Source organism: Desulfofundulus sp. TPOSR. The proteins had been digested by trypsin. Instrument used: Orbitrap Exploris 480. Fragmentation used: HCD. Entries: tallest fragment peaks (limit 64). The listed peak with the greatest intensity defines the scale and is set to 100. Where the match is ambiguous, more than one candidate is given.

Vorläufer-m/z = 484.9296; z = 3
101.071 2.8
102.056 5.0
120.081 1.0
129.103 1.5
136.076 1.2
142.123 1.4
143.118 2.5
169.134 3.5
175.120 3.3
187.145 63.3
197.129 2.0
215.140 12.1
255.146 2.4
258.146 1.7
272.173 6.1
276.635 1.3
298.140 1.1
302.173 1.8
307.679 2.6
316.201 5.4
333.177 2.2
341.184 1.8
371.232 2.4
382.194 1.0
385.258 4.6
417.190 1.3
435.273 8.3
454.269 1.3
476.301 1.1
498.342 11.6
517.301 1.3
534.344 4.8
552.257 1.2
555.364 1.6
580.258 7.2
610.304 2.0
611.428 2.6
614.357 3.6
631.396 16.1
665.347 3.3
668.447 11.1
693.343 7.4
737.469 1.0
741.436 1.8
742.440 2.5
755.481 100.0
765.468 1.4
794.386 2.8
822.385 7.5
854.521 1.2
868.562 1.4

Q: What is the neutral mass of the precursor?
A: Subtract 1.00728 from the m/z and multiply the result by 3: 1451.767 Da.

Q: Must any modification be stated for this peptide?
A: No, none to report.

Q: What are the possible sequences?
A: MREYLEPVFIR
Match confidence: high, 99%

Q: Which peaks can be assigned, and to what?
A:
* 175.120 = y1
* 435.273 = y3
* 534.344 = y4
* 631.396 = y5
* 316.201 = y5 2+
* 417.190 = b3
* 580.258 = b4
* 693.343 = b5
* 822.385 = b6
* 665.347 = a5
* 794.386 = a6
* 102.056 = imm(E)
* 120.081 = imm(F)
* 136.076 = imm(Y)

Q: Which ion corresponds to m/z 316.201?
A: m/z 316.201: y5 2+, the last 5 residues (PVFIR), charge 2+.

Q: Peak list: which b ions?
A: b3, b4, b5 and b6.